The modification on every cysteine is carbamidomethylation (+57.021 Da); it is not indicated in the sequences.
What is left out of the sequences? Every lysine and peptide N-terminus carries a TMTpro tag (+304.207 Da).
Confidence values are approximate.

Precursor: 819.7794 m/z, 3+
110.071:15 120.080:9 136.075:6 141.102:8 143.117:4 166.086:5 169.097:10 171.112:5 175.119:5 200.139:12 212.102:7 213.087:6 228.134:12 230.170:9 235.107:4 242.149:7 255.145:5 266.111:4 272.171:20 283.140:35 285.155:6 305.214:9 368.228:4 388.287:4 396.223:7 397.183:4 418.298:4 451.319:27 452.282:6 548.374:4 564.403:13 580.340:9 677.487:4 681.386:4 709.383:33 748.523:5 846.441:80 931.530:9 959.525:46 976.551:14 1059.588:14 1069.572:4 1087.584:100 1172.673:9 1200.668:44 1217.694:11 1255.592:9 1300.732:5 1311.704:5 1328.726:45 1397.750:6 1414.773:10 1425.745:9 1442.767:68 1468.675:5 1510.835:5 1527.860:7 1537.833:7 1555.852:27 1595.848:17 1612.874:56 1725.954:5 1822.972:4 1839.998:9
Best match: FQEHLQLQNLGINPANIGF, 99%
Molecular formula: C106[13C]7H174N28[15N]2O31
Intensity explained: 82%
Backbone bonds with an ion: 14 of 18
Observed mass: 2456.316 Da
Termini: one end was not made by the enzyme
Stretches of unproven order: P14-G18
Fragment annotation: 110.07 -> imm. H, 120.08 -> imm. F, 141.10 -> int. PA-28, 143.12 -> int. LG-28, 166.09 -> y1, 169.10 -> int. PA, 171.11 -> int. LG, 200.14 -> int. NL-28, 212.10 -> int. NP, 228.13 -> int. NL, 242.15 -> int. LQ, 283.14 -> int. NPA, 285.16 -> int. NLG, 305.21 -> tag ion, 396.22 -> int. INPA, 397.18 -> int. NPAN, 452.28 -> b1, 580.34 -> b2, 681.39 -> a3, 709.38 -> b3, 846.44 -> b4, 931.53 -> a5, 959.53 -> b5, 1059.59 -> a6, 1069.57 -> b6-18, 1087.58 -> b6, 1172.67 -> a7, 1200.67 -> b7, 1300.73 -> a8, 1311.70 -> b8-17, 1328.73 -> b8, 1414.77 -> a9, 1425.75 -> b9-17, 1442.77 -> b9, 1527.86 -> a10, 1537.83 -> b10-18, 1555.85 -> b10, 1595.85 -> b11-17, 1612.87 -> b11, 1725.95 -> b12, 1822.97 -> b13-17, 1840.00 -> b13

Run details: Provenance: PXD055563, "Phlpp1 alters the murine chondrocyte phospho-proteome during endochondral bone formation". Species of origin: Mus musculus. The sample: material: chondrocytes; extract: total protein (unenriched); fraction: 12. Digestion enzyme: trypsin. Source instrument: Orbitrap Fusion Lumos.